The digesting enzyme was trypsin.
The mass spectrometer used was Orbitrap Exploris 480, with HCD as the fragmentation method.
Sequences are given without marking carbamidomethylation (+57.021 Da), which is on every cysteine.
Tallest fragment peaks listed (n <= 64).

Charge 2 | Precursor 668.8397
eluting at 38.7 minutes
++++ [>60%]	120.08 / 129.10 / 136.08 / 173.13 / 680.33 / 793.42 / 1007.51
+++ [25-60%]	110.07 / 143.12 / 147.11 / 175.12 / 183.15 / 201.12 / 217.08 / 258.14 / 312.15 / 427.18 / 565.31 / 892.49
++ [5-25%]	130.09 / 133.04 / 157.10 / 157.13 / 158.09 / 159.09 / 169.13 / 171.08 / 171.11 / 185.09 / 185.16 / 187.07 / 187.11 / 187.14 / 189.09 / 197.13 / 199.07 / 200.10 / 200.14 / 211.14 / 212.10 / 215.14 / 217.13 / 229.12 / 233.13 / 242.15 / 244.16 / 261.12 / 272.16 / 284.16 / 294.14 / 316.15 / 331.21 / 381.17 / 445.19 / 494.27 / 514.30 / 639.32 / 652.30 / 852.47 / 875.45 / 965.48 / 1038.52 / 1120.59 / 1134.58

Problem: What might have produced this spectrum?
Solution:
- ESIDVLDAYGVR: very strong, 99%

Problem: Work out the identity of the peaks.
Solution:
175.12 → y1
331.21 → y3
494.27 → y4
565.31 → y5
680.33 → y6
793.42 → y7
892.49 → y8
1007.51 → y9
1120.59 → y10
217.08 → b2
445.19 → b4
158.09 → y1-NH3
875.45 → y8-NH3
199.07 → b2-H2O
312.15 → b3-H2O
427.18 → b4-H2O
189.09 → a2
129.10 → int(GV-CO)
157.10 → int(GV)
173.13 → int(SI-CO)
187.07 → int(DA)
201.12 → int(SI)
229.12 → int(ID)
316.15 → int(SID)
136.08 → imm Y

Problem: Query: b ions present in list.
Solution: b2 and b4.